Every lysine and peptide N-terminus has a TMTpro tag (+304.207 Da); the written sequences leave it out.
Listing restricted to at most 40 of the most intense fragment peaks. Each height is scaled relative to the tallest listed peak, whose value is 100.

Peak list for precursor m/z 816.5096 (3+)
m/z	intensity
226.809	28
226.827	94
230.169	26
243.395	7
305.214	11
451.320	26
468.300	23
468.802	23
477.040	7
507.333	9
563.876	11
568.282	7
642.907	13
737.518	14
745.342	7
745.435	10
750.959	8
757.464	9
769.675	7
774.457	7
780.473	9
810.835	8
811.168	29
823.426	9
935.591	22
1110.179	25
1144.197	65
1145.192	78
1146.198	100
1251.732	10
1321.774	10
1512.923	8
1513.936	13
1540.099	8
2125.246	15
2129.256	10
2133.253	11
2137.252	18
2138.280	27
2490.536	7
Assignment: KYLLASLDQSLKR
Assignment confidence: favoured, 70%
Lower-ranked matches: KYLIASLDQSLKR - outside chance, 20%
Leucine and isoleucine cannot be told apart here.
Fragment annotation (best match): tag ion (305.214) | y5 2+ (468.300) | y5 2+ M+1 (468.802) | b3 2+ (507.333) | b4 2+ (563.876) | b6 2+ (642.907) | b1 (737.518) | prec-NH3 3+ (810.835) | y5 (935.591) | y9 (1321.774) | b8 (1512.923) | b8 M+1 (1513.936)

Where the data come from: The proteins had been digested by trypsin. Source instrument: Orbitrap Fusion Lumos.